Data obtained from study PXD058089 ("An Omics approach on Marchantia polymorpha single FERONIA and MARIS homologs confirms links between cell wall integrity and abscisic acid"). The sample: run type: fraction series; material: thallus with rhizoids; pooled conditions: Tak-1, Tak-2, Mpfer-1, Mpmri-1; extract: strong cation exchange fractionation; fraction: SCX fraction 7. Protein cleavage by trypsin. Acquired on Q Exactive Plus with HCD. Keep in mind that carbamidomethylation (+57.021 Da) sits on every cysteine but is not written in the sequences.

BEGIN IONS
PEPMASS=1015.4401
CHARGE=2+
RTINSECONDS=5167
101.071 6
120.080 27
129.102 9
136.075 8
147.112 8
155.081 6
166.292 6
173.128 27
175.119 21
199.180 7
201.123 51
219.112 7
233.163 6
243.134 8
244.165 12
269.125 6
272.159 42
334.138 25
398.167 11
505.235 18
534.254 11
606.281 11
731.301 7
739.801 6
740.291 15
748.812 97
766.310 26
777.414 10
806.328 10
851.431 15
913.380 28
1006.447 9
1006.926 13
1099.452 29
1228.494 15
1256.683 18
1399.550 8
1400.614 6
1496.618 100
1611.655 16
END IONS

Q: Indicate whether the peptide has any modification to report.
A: No modifications to list.

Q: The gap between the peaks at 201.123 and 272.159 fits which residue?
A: For a gap of 71.036, the match is alanine (A), with residue mass 71.037.

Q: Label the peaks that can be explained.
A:
y(1): 175.12
y(5): 505.24
y(6): 606.28
y(7): 766.31
y(8): 913.38
y(9): 1099.45
y(10): 1228.49
y(12): 1399.55
y(13): 1496.62
y(13)^2: 748.81
y(14): 1611.66
y(14)^2: 806.33
b(2): 201.12
b(3): 272.16
b(5): 534.25
y(13)-H2O^2: 739.80
y(13)-NH3^2: 740.29
a(2): 173.13
a(3): 244.17
p-NH3^2: 1006.93
PG internal: 155.08
AF internal: 219.11
PGN internal: 269.13
AFD internal: 334.14
PGNE internal: 398.17
immonium F: 120.08

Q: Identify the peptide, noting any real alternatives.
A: SLAFDPGNEWFCTGSADR
Chance of being right: 99%
Also possible: -